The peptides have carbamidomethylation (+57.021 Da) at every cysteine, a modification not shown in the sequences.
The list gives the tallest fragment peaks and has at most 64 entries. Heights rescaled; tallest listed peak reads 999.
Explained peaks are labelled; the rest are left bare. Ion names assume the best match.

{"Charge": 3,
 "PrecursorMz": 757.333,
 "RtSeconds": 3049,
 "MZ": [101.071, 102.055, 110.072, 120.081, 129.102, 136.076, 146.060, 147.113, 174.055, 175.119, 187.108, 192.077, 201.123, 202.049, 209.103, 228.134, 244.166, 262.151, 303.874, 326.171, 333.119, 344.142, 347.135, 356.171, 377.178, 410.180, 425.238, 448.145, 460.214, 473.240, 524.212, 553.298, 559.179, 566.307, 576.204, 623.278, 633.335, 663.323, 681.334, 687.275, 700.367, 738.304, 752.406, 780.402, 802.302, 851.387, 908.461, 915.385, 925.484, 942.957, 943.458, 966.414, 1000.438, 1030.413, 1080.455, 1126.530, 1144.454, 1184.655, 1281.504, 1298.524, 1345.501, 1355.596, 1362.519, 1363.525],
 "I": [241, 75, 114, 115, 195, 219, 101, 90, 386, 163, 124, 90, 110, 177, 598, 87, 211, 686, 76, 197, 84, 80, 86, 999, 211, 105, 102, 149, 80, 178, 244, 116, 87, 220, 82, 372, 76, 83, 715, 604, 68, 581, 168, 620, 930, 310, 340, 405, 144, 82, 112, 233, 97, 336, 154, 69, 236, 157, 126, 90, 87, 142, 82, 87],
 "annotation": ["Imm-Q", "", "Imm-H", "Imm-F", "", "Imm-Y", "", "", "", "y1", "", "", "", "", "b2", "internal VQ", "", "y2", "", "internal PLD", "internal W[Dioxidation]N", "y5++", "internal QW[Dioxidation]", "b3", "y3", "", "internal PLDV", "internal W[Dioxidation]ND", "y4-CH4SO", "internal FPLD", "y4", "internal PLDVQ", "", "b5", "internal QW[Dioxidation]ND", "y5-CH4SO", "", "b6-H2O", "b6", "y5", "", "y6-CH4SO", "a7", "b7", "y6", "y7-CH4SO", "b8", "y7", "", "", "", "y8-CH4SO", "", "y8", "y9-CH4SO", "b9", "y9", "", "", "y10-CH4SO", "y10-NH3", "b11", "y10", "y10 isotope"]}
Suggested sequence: AHFPLDVQW[Dioxidation]NDLDYM[Oxidation]DSR (90%)
Modifications: dioxidation on W9 and oxidation on M15; Calculated monoisotopic mass: 2268.9746 Da; Explained intensity: 81%; Bonds covered: 15 of 17; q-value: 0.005

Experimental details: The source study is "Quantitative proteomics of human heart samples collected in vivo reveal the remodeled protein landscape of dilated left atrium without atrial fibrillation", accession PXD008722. Sample organism: Homo sapiens. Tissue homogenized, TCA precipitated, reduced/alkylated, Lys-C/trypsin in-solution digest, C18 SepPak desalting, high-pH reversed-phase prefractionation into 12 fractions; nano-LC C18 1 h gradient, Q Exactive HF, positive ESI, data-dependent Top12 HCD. The digestion used trypsin. MS/MS fragmentation: HCD.